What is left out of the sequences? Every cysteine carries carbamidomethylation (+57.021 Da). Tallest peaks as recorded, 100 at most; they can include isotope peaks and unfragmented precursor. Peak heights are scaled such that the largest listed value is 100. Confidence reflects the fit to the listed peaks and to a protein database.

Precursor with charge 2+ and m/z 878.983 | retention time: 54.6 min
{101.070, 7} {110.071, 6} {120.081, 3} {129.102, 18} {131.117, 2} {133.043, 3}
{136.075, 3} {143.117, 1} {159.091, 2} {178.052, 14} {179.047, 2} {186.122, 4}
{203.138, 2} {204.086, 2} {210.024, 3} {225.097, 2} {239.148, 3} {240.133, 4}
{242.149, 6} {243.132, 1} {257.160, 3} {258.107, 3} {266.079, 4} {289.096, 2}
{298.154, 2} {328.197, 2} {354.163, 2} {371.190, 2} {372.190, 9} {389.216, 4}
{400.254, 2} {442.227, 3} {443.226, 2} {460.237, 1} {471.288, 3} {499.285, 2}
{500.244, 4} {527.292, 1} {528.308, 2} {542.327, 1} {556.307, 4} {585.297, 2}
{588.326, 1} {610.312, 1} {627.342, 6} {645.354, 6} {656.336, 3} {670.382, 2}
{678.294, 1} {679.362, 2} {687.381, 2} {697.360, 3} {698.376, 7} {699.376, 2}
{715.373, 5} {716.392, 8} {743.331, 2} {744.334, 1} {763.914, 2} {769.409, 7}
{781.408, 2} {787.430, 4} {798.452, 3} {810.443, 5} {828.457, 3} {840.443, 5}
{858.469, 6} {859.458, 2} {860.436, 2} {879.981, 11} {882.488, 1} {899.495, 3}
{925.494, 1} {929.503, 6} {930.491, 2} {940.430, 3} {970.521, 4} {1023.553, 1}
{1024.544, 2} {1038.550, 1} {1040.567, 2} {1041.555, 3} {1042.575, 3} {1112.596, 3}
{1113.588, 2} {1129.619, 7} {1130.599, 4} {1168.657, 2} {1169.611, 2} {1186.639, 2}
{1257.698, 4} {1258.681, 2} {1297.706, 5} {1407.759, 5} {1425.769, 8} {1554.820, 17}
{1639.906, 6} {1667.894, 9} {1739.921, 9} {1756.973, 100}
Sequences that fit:
* (-17.03)-QFLQKSLAAAAGKQELA (0.99)
Modifications: cyclisation to pyroglutamate on the N-terminus
Chemical formula: C79H129N21O24
Monoisotopic mass: 1755.9519 Da
Explained intensity: 44%
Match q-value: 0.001
Protein match: Somatostatin (SST, P61278)
Protein positions: 33-49
Species: Homo sapiens
Measured neutral mass: 1755.951 Da
Peak annotations: 101.070 = Q immonium; 120.081 = F immonium; 203.138 = y2; 257.160 = int. AGK; 328.197 = int. AAGK; 371.190 = int. QEL; 372.190 = b3; 389.216 = int. FLQ; 400.254 = int. KSLA; 442.227 = y4-H2O; 460.237 = y4; 499.285 = int. KQEL; 500.244 = b4; 556.307 = y12-H2O^2; 588.326 = y5; 627.342 = y6-H2O; 645.354 = y6; 687.381 = a6; 697.360 = b6-H2O; 698.376 = y7-H2O; 699.376 = y7-H2O M+1; 715.373 = b6; 716.392 = y7; 769.409 = y8-H2O; 787.430 = y8; 810.443 = b7-H2O; 828.457 = b7; 840.443 = y9-H2O; 858.469 = y9; 882.488 = b8-NH3; 899.495 = b8; 929.503 = y10; 970.521 = b9; 1023.553 = b10-H2O; 1024.544 = b10-NH3; 1041.555 = b10; 1042.575 = y11; 1112.596 = b11; 1129.619 = y12; 1169.611 = b12; 1257.698 = y13; 1297.706 = b13; 1407.759 = b14-H2O; 1425.769 = b14; 1554.820 = b15; 1639.906 = a16; 1667.894 = b16

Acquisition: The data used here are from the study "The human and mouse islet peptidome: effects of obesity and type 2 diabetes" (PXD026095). The study covers Homo sapiens and Mus musculus. Data were acquired on peptides that had not been treated with a protease. Instrument | Q Exactive.